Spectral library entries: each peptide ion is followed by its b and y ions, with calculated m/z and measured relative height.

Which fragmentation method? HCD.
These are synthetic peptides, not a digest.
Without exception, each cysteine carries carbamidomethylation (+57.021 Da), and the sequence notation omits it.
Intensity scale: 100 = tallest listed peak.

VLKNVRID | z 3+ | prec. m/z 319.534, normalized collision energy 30
134.04 4 y1
247.13 2 y2
355.74 1 b6^2
372.72 26 y6^2
403.23 11 y3
429.26 6 y7^2
502.30 17 y4
616.34 100 y5
744.44 15 y6

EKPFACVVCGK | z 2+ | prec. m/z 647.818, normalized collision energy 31
147.11 5 y1
204.13 10 y2
258.14 5 b2
355.20 1 b3
364.16 25 y3
463.23 17 y4
470.72 2 y8^2
502.27 2 b4
519.25 100 y9^2
562.30 10 y5
573.30 2 b5
583.30 12 y10^2
722.33 21 y6
793.37 39 y7
940.44 21 y8
1037.49 100 y9

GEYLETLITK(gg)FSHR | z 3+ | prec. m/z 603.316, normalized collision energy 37
175.12 20 y1
187.07 29 b2
312.18 9 y2
350.13 14 b3
394.71 4 y5^2
399.21 17 y3
445.24 13 y6^2
501.78 17 y7^2
546.28 34 y4
558.32 9 y8^2
608.84 11 y9^2
673.36 12 y10^2
729.91 7 y11^2
788.42 33 y5
811.44 3 y12^2
889.46 100 y6
1002.55 61 y7
1115.63 18 y8
1216.68 16 y9
1345.72 8 y10

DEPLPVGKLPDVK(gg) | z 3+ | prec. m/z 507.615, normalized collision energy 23
245.08 39 b2
261.16 6 y1
286.66 3 y4^2
342.13 7 b3
360.22 3 y2
435.76 1 y7^2
455.21 5 b4
533.82 100 y9^2
572.30 7 y4
590.36 6 y10^2
638.88 73 y11^2
685.39 2 y5
870.50 4 y7
949.54 2 b9
969.57 1 y8
1066.63 12 y9

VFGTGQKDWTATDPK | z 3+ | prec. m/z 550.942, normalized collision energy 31
147.11 8 y1
244.17 100 y2
247.14 13 b2
304.17 3 b3
359.19 2 y3
460.24 2 y4
531.28 7 y5
623.81 4 y11^2
632.33 6 y6
674.33 4 y12^2
702.84 33 y13^2
704.33 3 b13^2
776.38 16 y14^2
818.40 6 y7
833.42 1 b8
933.43 5 y8
1061.53 3 y9

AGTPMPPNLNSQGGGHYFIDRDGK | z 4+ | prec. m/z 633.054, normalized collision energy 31
129.07 5 b2
147.11 16 y1
159.09 5 y4^3
204.13 16 y2
230.11 16 b3
327.17 3 b4
458.21 11 b5
475.26 11 y4
507.26 3 y8^2
555.26 3 b6
575.79 3 y9^2
590.29 11 y5
604.30 8 y10^2
658.99 5 y18^3
661.32 53 y12^2
691.34 100 y19^3
703.37 11 y6
725.35 13 y13^2
766.36 5 b8
767.37 5 y21^3
768.86 29 y14^2
825.88 24 y15^2
850.44 26 y7
879.44 3 b9
882.43 8 y16^2
939.45 5 y17^2
987.97 5 y18^2
1013.51 16 y8
1027.97 3 b20^2
1036.50 11 y19^2
1321.63 3 y12
1322.62 3 b14

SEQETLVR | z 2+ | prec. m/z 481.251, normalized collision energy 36
175.12 45 y1
217.08 32 b2
244.66 2 y4^2
274.19 33 y2
345.14 5 b3
387.27 25 y3
488.32 66 y4
617.36 68 y5
745.42 100 y6
874.46 2 y7

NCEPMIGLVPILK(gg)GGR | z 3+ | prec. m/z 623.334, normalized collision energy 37
175.12 6 y1
275.08 7 b2
289.16 5 y3
404.12 6 b3
427.76 14 y7^2
501.18 2 b4
531.30 9 y4
632.22 5 b5
644.38 26 y5
745.30 2 b6
757.47 11 y6
802.32 18 b7
854.52 100 y7
915.41 7 b8
953.59 7 y8
1066.67 2 y9
1123.69 6 y10
1236.78 2 y11